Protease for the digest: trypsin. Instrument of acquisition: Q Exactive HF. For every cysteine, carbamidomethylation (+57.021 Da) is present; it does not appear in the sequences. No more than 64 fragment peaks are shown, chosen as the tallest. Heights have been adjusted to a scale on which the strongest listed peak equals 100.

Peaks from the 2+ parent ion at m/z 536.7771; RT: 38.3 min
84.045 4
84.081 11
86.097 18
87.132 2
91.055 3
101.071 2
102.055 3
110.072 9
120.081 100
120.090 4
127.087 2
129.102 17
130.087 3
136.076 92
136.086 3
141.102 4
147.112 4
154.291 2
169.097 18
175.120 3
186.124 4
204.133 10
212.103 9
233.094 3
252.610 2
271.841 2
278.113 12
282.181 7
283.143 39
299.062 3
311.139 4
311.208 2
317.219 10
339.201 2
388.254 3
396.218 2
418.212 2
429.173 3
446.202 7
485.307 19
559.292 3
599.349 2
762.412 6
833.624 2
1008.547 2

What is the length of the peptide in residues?
A total of 9 residues.

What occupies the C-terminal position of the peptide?
Lysine, K.

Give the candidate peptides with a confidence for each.
1. FYYNPAIGK	very strong

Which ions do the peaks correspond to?
147.11: y1; 204.13: y2; 317.22: y3; 388.25: y4; 485.31: y5; 599.35: y6; 762.41: y7; 311.14: b2; 129.10: y1-H2O; 130.09: y1-NH3; 186.12: y2-H2O; 283.14: a2; 446.20: a3; 141.10: int PA-CO; 169.10: int PA; 212.10: int NP; 278.11: int YN; 282.18: int PAI; 339.20: int PAIG; 84.08: imm K-NH3; 86.10: imm L/I; 120.08: imm F; 136.08: imm Y